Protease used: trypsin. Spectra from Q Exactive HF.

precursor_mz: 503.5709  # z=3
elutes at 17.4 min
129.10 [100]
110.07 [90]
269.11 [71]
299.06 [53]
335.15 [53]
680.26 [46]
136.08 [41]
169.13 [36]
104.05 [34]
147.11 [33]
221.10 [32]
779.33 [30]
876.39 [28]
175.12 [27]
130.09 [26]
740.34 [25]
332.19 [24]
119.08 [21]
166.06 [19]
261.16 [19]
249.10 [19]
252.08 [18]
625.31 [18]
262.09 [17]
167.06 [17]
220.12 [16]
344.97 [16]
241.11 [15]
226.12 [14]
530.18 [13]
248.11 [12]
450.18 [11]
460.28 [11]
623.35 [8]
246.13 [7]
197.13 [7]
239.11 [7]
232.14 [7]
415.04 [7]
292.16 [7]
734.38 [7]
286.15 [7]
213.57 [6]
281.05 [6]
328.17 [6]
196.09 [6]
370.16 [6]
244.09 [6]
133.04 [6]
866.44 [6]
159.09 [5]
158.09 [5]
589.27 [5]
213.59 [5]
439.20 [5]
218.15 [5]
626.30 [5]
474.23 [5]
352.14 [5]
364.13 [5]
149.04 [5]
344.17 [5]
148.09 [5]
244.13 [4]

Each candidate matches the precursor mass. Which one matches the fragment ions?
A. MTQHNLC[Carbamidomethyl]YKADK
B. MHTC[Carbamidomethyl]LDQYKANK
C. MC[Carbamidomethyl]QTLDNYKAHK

It is B, MHTC[Carbamidomethyl]LDQYKANK. b and y ions matched: 1 for A, 9 for B and 1 for C.

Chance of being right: 0.99
Labelled peaks:
147.11 → y1
261.16 → y2
332.19 → y3
460.28 → y4
623.35 → y5
866.44 → y7
269.11 → b2
370.16 → b3
530.18 → b4
129.10 → y1-H2O
130.09 → y1-NH3
244.13 → y2-NH3
734.38 → y6-NH3
352.14 → b3-H2O
241.11 → a2
104.05 → Imm-M
110.07 → Imm-H
133.04 → Imm-C(cam)
136.08 → Imm-Y